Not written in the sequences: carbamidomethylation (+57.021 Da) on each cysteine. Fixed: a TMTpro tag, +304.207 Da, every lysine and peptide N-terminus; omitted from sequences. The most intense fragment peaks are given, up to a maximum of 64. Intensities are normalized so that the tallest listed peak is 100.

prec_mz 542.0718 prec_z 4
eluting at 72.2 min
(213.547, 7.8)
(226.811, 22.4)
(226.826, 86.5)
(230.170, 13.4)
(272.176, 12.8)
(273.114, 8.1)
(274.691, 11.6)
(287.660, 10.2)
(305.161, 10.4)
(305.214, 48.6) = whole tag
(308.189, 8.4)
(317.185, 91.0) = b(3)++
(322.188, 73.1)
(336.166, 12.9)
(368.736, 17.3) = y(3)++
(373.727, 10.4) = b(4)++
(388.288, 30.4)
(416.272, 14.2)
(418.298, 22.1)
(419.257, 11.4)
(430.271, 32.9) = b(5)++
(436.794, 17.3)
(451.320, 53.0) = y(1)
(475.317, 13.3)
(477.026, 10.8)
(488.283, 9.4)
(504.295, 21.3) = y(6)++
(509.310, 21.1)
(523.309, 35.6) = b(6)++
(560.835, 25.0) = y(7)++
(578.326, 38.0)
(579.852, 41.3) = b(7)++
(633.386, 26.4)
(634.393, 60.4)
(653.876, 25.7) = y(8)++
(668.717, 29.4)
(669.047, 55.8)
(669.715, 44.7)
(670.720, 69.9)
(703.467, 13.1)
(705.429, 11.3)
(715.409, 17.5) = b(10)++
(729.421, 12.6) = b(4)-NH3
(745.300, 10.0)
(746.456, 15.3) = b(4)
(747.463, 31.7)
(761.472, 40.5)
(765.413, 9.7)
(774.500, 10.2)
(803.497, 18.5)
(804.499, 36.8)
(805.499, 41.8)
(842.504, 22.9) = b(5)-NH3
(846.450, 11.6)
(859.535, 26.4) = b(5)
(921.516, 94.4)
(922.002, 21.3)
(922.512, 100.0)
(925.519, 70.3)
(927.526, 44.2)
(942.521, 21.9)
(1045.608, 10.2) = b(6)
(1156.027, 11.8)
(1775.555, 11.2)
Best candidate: RGDLLWIVGDREK
Reliability: 99%
Alternative assignments: none
Mods: only the fixed ones
Formula: C85[13C]14H163N23[15N]4O26
Precursor mass error: -1.5 ppm
Intensity explained: 27%
Backbone bonds with an ion: 7 of 12
Species: Bdellovibrio bacteriovorus
Residues the ladder does not order: R1-D3, V8-D10, R11-E12

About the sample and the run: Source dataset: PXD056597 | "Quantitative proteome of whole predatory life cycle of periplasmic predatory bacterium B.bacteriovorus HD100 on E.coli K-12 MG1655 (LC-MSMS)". The sample was obtained from Bdellovibrio bacteriovorus HD100. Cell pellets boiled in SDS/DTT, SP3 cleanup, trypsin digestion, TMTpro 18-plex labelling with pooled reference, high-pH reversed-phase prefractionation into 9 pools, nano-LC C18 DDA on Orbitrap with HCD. The sample: strain: HD100 and K-12 MG1655; material: cell pellet; genotype: wild type; medium: Ca/HEPES buffer. Proteolysis was carried out with trypsin. MS instrument: Orbitrap Fusion Lumos.